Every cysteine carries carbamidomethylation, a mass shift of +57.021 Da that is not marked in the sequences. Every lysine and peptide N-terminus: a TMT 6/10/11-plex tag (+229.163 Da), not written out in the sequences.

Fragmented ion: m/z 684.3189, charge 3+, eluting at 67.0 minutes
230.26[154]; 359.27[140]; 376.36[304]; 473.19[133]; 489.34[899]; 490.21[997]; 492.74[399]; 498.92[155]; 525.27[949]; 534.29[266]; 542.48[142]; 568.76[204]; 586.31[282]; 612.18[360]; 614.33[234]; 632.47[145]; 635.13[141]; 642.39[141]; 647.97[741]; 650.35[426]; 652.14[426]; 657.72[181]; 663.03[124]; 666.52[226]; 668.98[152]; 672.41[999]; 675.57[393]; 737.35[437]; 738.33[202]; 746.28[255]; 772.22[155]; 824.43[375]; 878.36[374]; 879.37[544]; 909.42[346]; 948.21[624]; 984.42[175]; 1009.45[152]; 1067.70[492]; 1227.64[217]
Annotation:
359.27,b1 or y1-NH3
376.36,y1
473.19,b2
490.21,y2
492.74,y6^2
498.92,b6^2
525.27,b7-H2O^2
534.29,b7^2
586.31,b3
614.33,b8^2
632.47,y3-H2O
650.35,y3
657.72,b9^2
737.35,y4
738.33,y4 iso1
746.28,b4
772.22,b11-H2O^2
824.43,y5
909.42,b5
984.42,y6
1067.70,b7
1227.64,b8
Matches:
- ENICYSACSSCNK (confidence 0.99)
Elemental formula: C77[13C]8H137N21[15N]2O29S3; Mass error: +1.2 ppm; Matched intensity: 52%; Backbone bonds with an ion: 11 of 12; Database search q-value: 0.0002; Protein match: Replication protein A subunit (PAPYR_1678, A0ABQ8UX76); Residues: 1769-1781

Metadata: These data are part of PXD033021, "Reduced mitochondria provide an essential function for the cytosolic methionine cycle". The sample under study is from Paratrimastix pyriformis. Differential centrifugation fractions (9 pellets plus cytosol); SP3 trypsin digestion; TMT10plex labelling; pooled and high-pH reversed-phase fractionated into 8 fractions; nanoLC on 50 cm EASY-Spray column, Orbitrap Fusion SPS-MS3. Experimental condition: material: cells; tmt channels: differential centrifugation subcellular fractions (LOPIT). The peptides come from proteins digested with trypsin. Instrument = Orbitrap Fusion; fragmentation = CID. Fragments were measured at unit resolution, so match them within 0.5 m/z.